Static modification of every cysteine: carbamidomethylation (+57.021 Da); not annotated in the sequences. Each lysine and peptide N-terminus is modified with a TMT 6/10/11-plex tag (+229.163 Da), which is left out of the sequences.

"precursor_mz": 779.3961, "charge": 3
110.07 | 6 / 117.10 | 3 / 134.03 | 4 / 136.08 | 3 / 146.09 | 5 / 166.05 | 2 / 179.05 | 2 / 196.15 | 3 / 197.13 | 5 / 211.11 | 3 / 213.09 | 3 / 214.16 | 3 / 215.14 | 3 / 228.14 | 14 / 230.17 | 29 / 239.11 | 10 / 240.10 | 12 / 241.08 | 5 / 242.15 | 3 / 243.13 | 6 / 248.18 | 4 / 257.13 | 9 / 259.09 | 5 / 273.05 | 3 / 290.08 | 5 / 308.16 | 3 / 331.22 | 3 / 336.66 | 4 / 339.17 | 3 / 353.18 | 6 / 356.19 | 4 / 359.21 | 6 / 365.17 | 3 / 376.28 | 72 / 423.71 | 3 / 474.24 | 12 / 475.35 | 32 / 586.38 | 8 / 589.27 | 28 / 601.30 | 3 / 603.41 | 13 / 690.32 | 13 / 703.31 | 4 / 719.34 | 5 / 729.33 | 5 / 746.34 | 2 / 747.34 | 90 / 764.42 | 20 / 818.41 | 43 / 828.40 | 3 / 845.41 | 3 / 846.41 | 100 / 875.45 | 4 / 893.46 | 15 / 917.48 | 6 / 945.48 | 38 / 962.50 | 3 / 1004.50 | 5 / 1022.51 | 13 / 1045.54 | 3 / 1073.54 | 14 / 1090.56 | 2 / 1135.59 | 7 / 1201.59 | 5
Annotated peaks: int(QL-CO) (214.16), int(LE-CO) (215.14), int(VQ) (228.14), tag ion (230.17), int(EE-H2O) (241.08), int(QL) (242.15), int(LE) (243.13), int(QQ) (257.13), int(EE) (259.09), int(EC) (290.08), a1 (331.22), int(VQQ) (356.19), b1 (359.21), y1 (376.28), b2 (474.24), y2 (475.35), y3-H2O (586.38), b3 (589.27), b4 (690.32), a5 (719.34), b5-H2O (729.33), b5 (747.34), y4 (764.42), a6 (818.41), b6-H2O (828.40), b6 (846.41), y5-H2O (875.45), y5 (893.46), a7 (917.48), b7 (945.48), y6-H2O (1004.50), y6 (1022.51), a8 (1045.54), b8 (1073.54), y7 (1135.59), b9 (1201.59)
What it could be:
#1 EN[Deamidated]DTGVVQQLEECQ[Deamidated]VK (near certain, 99%)
Molecular formula: C92[13C]8H164N22[15N]2O37S
Precursor error: +2.0 ppm
Cleavages seen: 14 of 15
From protein: Ectonucleoside triphosphate diphosphohydrolase 1 (Entpd1, P55772)
Position in protein: 72-87
Order taken from the database: C13-Q14

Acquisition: Material from Mus musculus was analysed. The sample: strain: C57BL/6J; material: pancreatic islets.